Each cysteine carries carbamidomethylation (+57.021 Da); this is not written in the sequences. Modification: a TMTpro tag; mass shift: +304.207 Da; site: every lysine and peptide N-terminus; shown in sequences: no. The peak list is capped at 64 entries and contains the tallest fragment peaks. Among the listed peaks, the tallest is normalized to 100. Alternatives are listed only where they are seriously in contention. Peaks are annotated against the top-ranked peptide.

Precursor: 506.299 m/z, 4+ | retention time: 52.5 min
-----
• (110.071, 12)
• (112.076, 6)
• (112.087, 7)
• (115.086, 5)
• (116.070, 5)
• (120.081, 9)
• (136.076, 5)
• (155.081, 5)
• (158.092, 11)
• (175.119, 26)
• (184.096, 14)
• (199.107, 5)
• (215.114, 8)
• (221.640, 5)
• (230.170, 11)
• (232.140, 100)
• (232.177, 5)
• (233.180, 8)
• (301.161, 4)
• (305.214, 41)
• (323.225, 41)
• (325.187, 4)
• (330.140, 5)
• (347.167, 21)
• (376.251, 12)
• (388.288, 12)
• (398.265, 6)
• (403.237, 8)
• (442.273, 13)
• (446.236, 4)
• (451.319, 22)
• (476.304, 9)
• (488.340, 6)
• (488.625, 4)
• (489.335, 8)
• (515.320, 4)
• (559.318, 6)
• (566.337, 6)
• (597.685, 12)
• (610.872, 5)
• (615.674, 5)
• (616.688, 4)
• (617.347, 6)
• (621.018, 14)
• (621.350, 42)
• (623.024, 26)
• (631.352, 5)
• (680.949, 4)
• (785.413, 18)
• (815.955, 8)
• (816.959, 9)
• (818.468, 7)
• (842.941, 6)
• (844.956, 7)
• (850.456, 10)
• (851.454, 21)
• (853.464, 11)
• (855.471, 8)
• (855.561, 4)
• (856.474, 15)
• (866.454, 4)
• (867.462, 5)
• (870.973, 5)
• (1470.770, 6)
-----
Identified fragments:
y1: 175.119
y2: 232.140
y3: 347.167
y4: 446.236
y5: 559.318
y7: 785.413
b1: 376.251
b2: 489.335
b4++: 403.237
b7+++: 488.625
b10+++: 597.685
b11+++: 616.688
y1-NH3: 158.092
y2-NH3: 215.114
y3-NH3: 330.140
b3-H2O: 631.352
b5-NH3++: 610.872
imm. R-NH3: 112.087
intact tag: 305.214
Call: ALCRKPELVN[+0.9840]GR
Reliability: 99%
Alternatives: none
Calculated monoisotopic mass: 2021.1701 Da
Explained intensity: 41%
Bond coverage: 9 of 11
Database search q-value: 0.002
Taxon: Homo sapiens
Measured neutral mass: 2021.167 Da
Residues the ladder does not order: C3-R4, P6-E7

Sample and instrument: Species sampled: Homo sapiens. Digestion of the proteins employed trypsin. The fragmentation method was HCD, and the measurements were made on Orbitrap Exploris 480.